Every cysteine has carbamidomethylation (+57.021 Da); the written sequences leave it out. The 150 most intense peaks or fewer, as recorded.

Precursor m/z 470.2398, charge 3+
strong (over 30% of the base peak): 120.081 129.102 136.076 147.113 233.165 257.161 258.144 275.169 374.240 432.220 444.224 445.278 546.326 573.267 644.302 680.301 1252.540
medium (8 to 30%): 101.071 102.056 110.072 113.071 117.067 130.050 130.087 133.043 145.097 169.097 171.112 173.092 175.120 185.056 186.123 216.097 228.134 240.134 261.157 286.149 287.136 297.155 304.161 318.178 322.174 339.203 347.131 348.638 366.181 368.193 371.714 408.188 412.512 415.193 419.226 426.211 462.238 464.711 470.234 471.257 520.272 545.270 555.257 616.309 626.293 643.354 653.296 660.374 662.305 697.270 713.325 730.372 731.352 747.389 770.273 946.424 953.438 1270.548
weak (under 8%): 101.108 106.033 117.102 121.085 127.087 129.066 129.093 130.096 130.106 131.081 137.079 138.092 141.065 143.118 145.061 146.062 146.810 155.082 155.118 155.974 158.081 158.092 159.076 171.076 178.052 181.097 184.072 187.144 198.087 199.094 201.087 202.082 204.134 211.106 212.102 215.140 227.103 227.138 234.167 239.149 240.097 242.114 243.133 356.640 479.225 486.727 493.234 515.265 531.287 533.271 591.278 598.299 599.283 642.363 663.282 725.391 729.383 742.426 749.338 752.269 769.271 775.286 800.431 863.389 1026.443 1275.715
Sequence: EGKFEASNTAVQK
Reliability: secure, 99%
PTMs: none | Explained intensity: 54% | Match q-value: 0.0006 | Measured neutral mass: 1407.698 Da | Residues the ladder does not order: E1-F4
Interpreted peaks:
  129.10 y1-H2O
  120.08 imm(F)
  573.27 b5-H2O
  445.28 y4
  374.24 y3
  275.17 y2
  644.30 b6-H2O
  546.33 y5
  258.14 y2-NH3
  444.22 b4-H2O
  147.11 y1
  257.16 y2-H2O
  102.06 a1
  130.09 y1-NH3
  101.07 imm(Q)
  228.13 internal VQ
  660.37 y6
  730.37 y7-NH3
  747.39 y7
  322.17 y6-NH3 2+
  287.14 b5-H2O 2+
  145.10 internal TA-CO
  173.09 internal TA
  297.16 b3-H2O
  946.42 b9-H2O
  462.24 b4
  662.31 b6
  186.12 internal GK
  171.11 internal AV
  216.10 internal NT
  184.07 internal SN-H2O
  729.38 y7-H2O
  642.36 y6-H2O
  155.08 internal TA-H2O
  143.12 internal AV-CO
  202.08 internal SN
  863.39 b8
  138.09 y2 2+
  121.09 imm(F) isotope
  159.08 a2
  198.09 internal NT-H2O
  201.09 internal EA
  749.34 b7
  591.28 b5
  101.11 imm(K)
  800.43 y8-H2O

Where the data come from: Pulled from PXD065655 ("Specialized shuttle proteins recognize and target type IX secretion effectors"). Source species: Flavobacterium johnsoniae. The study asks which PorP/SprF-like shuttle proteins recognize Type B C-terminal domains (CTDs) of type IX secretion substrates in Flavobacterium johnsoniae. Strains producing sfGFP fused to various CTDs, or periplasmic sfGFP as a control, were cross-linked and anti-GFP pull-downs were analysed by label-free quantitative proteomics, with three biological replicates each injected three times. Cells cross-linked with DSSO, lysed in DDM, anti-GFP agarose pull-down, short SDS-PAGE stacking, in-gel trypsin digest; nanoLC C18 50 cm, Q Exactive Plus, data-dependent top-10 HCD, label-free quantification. Proteins were digested with trypsin. The instrument used was Q Exactive Plus. Charge deconvolution was applied to those fragments whose charge was readable.